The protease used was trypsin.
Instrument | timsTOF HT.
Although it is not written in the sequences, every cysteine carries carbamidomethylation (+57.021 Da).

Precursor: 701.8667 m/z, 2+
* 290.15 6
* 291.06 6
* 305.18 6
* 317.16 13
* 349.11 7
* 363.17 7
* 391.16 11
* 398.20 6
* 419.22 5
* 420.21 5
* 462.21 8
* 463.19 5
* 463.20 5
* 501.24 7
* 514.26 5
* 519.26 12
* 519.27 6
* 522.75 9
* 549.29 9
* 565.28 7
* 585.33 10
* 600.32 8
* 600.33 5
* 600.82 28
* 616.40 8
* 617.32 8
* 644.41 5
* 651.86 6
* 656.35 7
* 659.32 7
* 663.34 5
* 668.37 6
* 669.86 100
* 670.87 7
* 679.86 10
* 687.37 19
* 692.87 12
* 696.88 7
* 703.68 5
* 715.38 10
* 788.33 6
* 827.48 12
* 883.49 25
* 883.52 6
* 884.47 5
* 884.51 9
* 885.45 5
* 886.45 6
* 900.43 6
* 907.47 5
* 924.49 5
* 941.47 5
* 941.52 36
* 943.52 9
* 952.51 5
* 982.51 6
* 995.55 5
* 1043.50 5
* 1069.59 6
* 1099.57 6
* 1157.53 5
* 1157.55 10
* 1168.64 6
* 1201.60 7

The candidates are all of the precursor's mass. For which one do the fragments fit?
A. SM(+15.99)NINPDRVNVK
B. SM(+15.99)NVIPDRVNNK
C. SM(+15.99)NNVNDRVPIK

Chosen: A (SM(+15.99)NINPDRVNVK).

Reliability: near certain, 99%
Marked peaks:
  349.11 b3
  398.20 b4-CH4SO
  462.21 b4
  669.86 parent-CH4SO^2+
  692.87 parent-H2O^2+
  788.33 b7
  827.48 y7
  924.49 y8-NH3
  941.52 y8
  1043.50 b9
  1157.53 b10
  1168.64 y10
Probable co-eluting peptide: TTMGKPVPVADTGK, 2+, precursor 701.37. Ions: y3 305.18, y4 420.21, b5 519.26, y7 687.37, b7 715.38, y9 883.49